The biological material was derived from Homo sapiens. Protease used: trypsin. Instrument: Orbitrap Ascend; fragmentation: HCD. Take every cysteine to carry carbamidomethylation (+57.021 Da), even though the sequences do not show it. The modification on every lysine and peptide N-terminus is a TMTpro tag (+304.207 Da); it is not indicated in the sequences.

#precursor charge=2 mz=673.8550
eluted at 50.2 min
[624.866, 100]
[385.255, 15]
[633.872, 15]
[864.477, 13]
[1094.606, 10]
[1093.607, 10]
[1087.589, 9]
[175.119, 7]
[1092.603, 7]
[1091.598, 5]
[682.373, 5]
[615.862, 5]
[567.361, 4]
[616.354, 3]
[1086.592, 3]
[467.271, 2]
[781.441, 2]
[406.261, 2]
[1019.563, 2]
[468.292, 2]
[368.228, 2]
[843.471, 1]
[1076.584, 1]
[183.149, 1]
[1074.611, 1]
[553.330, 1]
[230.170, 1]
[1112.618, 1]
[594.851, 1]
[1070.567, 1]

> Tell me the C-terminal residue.
Arginine, written R.

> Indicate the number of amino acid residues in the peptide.
Its length is 8 residues.

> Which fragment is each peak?
- 175.119: y1 +R
- 385.255: y3 +PI
- 406.261: b1 +T
- 553.330: b2 +F
- 682.373: b3 +E
- 781.441: b4 +V
- 368.228: y3-17
- 468.292: y4-98
- 567.361: y5-98
- 843.471: y7-98
- 864.477: b5-98
- 1074.611: b7-98
- 624.866: prec-98^2

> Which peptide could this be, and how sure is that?
TFEVT[Phospho]PIR
Confidence: 99%

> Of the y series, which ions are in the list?
y1 and y3.

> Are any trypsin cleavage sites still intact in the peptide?
No site was missed.